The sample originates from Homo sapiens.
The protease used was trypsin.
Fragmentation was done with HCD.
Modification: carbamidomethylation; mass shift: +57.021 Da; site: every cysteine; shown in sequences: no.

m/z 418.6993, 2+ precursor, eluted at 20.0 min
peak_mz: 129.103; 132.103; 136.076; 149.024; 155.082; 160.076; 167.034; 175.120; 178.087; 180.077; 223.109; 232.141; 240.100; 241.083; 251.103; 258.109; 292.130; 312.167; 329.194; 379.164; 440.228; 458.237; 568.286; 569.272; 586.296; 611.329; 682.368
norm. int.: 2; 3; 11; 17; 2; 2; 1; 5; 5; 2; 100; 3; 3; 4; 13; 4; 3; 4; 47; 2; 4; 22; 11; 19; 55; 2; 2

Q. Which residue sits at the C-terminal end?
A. That is arginine (R).

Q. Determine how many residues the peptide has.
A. Length: 7 residues.

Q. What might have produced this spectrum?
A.
  SYQEPGR: 99%

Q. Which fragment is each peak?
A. 136.076 (immonium Y), 155.082 (int. PG), 175.120 (y(1)), 223.109 (a(2)), 232.141 (y(2)), 240.100 (int. QE-H2O), 251.103 (b(2)), 258.109 (int. QE), 292.130 (int. YQ), 312.167 (y(3)-NH3), 329.194 (y(3)), 379.164 (b(3)), 440.228 (y(4)-H2O), 458.237 (y(4)), 568.286 (y(5)-H2O), 569.272 (y(5)-NH3), 586.296 (y(5))

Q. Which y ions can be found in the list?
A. y1, y2, y3, y4 and y5.